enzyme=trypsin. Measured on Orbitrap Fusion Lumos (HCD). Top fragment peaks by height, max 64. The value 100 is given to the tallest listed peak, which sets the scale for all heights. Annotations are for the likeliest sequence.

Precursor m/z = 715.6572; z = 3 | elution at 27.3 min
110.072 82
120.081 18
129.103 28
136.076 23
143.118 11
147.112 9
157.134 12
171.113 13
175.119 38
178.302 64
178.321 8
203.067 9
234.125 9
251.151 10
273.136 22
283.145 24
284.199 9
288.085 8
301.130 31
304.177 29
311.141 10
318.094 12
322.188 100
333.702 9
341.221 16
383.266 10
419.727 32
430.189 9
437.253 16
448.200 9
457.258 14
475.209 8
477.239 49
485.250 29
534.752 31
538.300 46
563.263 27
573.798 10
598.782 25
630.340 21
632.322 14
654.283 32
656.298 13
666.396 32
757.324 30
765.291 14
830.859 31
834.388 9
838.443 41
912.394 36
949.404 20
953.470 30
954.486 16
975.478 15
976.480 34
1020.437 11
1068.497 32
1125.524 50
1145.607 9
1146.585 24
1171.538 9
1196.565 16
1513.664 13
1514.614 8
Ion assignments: 110.072 [imm(H)], 120.081 [imm(F)], 136.076 [imm(Y)], 157.134 [a2], 175.119 [y1], 203.067 [internal SD], 234.125 [b4-H2O²⁺], 251.151 [internal LH], 273.136 [internal HY-CO], 283.145 [internal YF-CO], 288.085 [internal GN(deam)D], 301.130 [internal HY], 304.177 [b3-H2O], 311.141 [internal YF], 318.094 [internal SDD], 322.188 [b3], 333.702 [y5²⁺], 419.727 [y7²⁺], 437.253 [y3], 448.200 [internal HYF], 457.258 [a4], 475.209 [b8²⁺], 477.239 [y8²⁺], 485.250 [b4], 534.752 [y9²⁺], 538.300 [y4], 563.263 [y10²⁺], 598.782 [y11²⁺], 632.322 [b5], 654.283 [y17³⁺], 656.298 [y12²⁺], 666.396 [y5], 757.324 [y14²⁺], 830.859 [y15²⁺], 834.388 [b7], 838.443 [y7], 912.394 [y16²⁺], 949.404 [b8], 953.470 [y8], 1020.437 [b9], 1068.497 [y9], 1125.524 [y10], 1196.565 [y11]
Sequence: ALHYFSDDAGN(deam)DGDKTYVR
Probability: 99%
Next best: none close
Formula: C93H133N25O34
Error: +2.4 ppm
Bonds covered: 14 of 18
Neutral mass: 2143.950 Da
Residues the ladder does not order: A1-L2, S6-D7, G13-D14, Y17-V18